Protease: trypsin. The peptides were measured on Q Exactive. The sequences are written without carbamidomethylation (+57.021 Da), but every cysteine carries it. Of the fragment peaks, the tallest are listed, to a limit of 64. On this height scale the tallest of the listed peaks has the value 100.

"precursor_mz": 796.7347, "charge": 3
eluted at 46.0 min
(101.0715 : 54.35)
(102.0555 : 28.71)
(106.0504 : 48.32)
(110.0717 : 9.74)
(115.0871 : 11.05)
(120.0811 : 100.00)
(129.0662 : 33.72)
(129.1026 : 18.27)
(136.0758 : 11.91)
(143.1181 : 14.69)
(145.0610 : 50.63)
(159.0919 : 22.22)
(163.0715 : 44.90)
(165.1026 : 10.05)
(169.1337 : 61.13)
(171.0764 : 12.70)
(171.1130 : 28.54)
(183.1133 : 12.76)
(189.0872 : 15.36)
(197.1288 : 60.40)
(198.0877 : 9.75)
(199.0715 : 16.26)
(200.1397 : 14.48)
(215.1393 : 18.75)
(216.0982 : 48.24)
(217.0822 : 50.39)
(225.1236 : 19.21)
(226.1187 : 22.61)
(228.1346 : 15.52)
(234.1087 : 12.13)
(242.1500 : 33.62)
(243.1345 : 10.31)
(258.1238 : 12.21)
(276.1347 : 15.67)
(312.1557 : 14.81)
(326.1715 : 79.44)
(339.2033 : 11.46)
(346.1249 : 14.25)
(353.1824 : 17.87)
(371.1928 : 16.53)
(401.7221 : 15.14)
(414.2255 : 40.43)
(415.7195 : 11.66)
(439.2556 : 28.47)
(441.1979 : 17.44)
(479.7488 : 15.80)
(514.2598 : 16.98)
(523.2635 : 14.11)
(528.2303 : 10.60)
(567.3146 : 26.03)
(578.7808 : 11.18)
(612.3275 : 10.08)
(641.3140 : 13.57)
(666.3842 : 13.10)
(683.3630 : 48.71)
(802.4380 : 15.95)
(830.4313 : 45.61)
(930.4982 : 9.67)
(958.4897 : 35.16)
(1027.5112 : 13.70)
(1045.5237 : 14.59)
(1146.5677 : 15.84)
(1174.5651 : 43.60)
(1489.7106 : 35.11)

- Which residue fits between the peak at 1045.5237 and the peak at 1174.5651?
  The residue matching the gap of 129.0414 is glutamate (E), residue mass 129.0426.

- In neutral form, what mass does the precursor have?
  From (m/z − 1.00728) × 3 we get 2387.182 Da.

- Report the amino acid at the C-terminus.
  S, that is, serine.

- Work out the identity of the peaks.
  101.0715: Imm-Q | 102.0555: Imm-E | 106.0504: y1 | 120.0811: Imm-F | 129.0662: internal-AG | 143.1181: internal-VA-CO | 145.0610: y2-H2O | 159.0919: Imm-W | 163.0715: y2 | 169.1337: internal-PV-CO | 171.1130: internal-VA | 189.0872: internal-SE-CO | 197.1288: internal-PV | 199.0715: internal-SE-H2O | 200.1397: internal-QV-CO | 215.1393: internal-EL-CO | 216.0982: y3-H2O | 217.0822: internal-SE | 225.1236: internal-EL-H2O | 228.1346: internal-QV | 234.1087: y3 | 242.1500: internal-LQ | 243.1345: internal-EL | 258.1238: b2 | 276.1347: internal-FQ | 312.1557: internal-DPV | 326.1715: internal-PVE | 353.1824: internal-ELQ-H2O | 371.1928: internal-ELQ | 414.2255: b3 | 415.7195: b7²⁺ | 439.2556: internal-PVEL | 441.1979: internal-DPVE | 479.7488: b8²⁺ | 514.2598: b9-H2O²⁺ | 523.2635: b9²⁺ | 567.3146: internal-PVELQ | 578.7808: b10-H2O²⁺ | 612.3275: b5 | 666.3842: internal-PVELQV | 683.3630: b6 | 802.4380: y8 | 830.4313: b7 | 930.4982: a8 | 958.4897: b8 | 1027.5112: b9-H2O | 1045.5237: b9 | 1146.5677: a10 | 1174.5651: b10 | 1489.7106: b13

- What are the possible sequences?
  {"AWRPTAFQSELSDPVELQVAGS": 0.99}

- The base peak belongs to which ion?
  Peak at m/z 120.0811, assigned Imm-F: the immonium ion of phenylalanine.

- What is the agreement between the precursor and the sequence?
  Calculated m/z 796.7325 implies an error of +2.7 ppm.

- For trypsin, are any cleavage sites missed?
  Count: 0.